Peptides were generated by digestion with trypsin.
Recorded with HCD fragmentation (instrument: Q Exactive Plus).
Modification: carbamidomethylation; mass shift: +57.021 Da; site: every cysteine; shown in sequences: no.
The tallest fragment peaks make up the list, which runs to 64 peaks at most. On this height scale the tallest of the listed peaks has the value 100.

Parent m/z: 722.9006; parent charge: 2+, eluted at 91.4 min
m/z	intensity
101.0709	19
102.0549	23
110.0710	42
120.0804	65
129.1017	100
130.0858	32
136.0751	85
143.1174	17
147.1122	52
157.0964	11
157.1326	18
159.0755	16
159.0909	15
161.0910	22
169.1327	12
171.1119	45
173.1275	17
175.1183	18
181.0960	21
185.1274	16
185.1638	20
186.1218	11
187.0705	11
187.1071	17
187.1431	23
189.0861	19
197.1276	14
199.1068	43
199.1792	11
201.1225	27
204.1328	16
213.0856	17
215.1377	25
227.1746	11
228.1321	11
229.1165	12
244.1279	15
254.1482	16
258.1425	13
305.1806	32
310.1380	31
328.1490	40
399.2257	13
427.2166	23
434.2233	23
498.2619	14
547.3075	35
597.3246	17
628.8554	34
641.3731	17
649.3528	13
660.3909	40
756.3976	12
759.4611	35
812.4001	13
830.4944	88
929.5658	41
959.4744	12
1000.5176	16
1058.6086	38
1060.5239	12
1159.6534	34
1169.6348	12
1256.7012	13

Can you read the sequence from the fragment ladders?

A neutral mass of 1443.787 Da follows from the precursor at m/z 722.9006 with charge 2+.

y ladder as read from the C-terminus, with water plus a proton (19.018) as the base:
y1 147.1122: +128.0944 = K
y2 204.1328: +57.0206 = G
y3 305.1806: +101.0478 = T
y4 434.2233: +129.0427 = E
y5 547.3075: +113.0842 = L/I
y6 660.3909: +113.0834 = L/I
y7 759.4611: +99.0702 = V
y8 830.4944: +71.0333 = A
y9 929.5658: +99.0714 = V
y10 1058.6086: +129.0428 = E
y11 1159.6534: +101.0448 = T
y12 1256.7012: +97.0478 = P
From the last y ion up to MH+: 188.09 = a gap consistent with S + T

These steps get as far as <gap 188.09>PTEVAVLLETGK, leaving the gaps open. L stands for leucine or isoleucine, which have the same mass.

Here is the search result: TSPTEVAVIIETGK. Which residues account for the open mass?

TS accounts for the 188.09 gap (calc. 188.080).
Whole peptide: calculated 1443.782 Da, measured 1443.787.

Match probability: 99%
Ion assignments: [(102.0549, "immonium E"), (129.1017, "y1-H2O+"), (130.0858, "y1-NH3+"), (147.1122, "y1+"), (161.0910, "a2+"), (186.1218, "y2-H2O+"), (187.1071, "y2-NH3+"), (189.0861, "b2+"), (204.1328, "y2+"), (258.1425, "a3+"), (305.1806, "y3+"), (310.1380, "internal PTE-H2O"), (328.1490, "internal PTE"), (399.2257, "internal EVAV"), (427.2166, "internal PTEV"), (434.2233, "y4+"), (547.3075, "y5+"), (597.3246, "internal PTEVAV"), (628.8554, "y12++"), (660.3909, "y6+"), (759.4611, "y7+"), (830.4944, "y8+"), (929.5658, "y9+"), (1058.6086, "y10+"), (1159.6534, "y11+"), (1256.7012, "y12+")]